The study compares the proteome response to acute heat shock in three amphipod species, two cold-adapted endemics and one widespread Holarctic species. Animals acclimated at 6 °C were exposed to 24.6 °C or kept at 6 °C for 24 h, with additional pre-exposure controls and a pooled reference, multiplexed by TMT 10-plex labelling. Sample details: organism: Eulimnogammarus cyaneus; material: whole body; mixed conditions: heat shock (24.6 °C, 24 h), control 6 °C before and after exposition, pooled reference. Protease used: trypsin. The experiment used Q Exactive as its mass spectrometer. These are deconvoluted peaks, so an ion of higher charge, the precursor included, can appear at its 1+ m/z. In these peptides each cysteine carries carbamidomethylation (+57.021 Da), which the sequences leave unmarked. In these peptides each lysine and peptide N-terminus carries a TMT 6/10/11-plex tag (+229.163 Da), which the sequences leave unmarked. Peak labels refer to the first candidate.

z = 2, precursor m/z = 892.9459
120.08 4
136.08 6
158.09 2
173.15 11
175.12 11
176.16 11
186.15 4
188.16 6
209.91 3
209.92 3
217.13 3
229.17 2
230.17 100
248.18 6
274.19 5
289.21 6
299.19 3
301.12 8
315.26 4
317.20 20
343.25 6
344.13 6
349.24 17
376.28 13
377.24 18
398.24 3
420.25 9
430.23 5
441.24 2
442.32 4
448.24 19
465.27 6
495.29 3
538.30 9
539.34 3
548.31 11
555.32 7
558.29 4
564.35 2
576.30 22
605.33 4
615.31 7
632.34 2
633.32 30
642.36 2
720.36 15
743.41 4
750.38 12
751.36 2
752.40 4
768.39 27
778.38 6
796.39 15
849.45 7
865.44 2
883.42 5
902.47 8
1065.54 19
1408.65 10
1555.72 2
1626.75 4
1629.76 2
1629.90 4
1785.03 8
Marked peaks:
m/z 175.12: y(1)
m/z 274.19: y(2)
m/z 555.32: y(5)
m/z 642.36: y(6)
m/z 902.47: y(8)
m/z 1065.54: y(9)
m/z 1408.65: y(12)
m/z 377.24: b(1)
m/z 605.33: b(3)
m/z 720.36: b(4)
m/z 883.42: b(5)
m/z 158.09: y(1)-17
m/z 441.24: y(4)-17
m/z 538.30: y(5)-17
m/z 349.24: a(1)
m/z 344.13: int(PMD)
m/z 120.08: Imm-F
m/z 136.08: Imm-Y
m/z 230.17: tag ion
Proposed sequence: FPMDYPYSPPSVR, confident, 99%
Share of listed intensity explained: 43%; Backbone bonds with an ion: 8 of 12; Measured neutral mass: 1783.877 Da; Order not fixed by the main ion series: P2-M3, P6-Y7, P9-S11